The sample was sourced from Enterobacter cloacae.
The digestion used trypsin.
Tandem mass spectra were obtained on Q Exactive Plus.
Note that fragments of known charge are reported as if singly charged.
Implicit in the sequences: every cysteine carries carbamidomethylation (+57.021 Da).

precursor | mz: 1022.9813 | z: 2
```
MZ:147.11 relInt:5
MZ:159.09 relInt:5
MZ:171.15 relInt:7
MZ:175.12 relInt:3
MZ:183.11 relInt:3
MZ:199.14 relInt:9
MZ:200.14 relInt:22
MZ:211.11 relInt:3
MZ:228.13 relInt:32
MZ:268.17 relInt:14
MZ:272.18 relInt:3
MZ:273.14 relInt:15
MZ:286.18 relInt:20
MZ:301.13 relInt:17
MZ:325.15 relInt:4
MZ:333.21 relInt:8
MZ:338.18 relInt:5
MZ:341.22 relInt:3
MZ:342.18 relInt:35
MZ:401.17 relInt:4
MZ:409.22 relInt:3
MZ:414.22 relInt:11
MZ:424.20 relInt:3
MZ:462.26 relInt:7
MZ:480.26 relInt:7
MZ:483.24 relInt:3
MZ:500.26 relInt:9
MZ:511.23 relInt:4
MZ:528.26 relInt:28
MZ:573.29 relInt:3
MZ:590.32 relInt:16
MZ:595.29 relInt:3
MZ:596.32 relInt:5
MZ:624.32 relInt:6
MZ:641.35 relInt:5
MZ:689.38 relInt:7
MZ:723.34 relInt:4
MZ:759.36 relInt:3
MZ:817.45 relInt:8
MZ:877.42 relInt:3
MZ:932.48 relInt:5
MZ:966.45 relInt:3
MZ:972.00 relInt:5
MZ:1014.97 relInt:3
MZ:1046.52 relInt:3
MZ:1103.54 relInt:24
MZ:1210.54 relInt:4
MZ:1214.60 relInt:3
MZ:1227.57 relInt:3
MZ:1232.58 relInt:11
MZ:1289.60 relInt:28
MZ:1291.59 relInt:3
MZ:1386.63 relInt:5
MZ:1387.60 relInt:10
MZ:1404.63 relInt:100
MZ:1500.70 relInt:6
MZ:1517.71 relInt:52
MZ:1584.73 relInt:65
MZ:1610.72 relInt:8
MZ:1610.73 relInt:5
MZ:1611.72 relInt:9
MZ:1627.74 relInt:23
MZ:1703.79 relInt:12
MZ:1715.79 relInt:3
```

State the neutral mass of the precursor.
2043.948 Da [(m/z − 1.00728) × 2].

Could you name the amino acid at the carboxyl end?
Lysine, K.

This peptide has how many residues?
Its length is 18 residues.

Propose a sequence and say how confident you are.
  NINWLDGEGNDQVQESVK - confident

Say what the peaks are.
147.11 [y1+] | 159.09 [W immonium] | 200.14 [a2+] | 211.11 [b2-NH3+] | 228.13 [b2+] | 273.14 [int. NW-CO] | 301.13 [int. NW] | 325.15 [b3-NH3+] | 333.21 [y3+] | 342.18 [b3+] | 414.22 [int. INW] | 462.26 [y4+] | 500.26 [a4+] | 511.23 [b4-NH3+] | 528.26 [b4+] | 573.29 [y5-NH3+] | 590.32 [y5+] | 624.32 [b5-NH3+] | 641.35 [b5+] | 689.38 [y6+] | 759.36 [y14++] | 817.45 [y7+] | 932.48 [y8+] | 1046.52 [y9+] | 1103.54 [y10+] | 1232.58 [y11+] | 1289.60 [y12+] | 1387.60 [y13-NH3+] | 1404.63 [y13+] | 1517.71 [y14+] | 1703.79 [y15+]

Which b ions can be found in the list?
b2, b3, b4 and b5.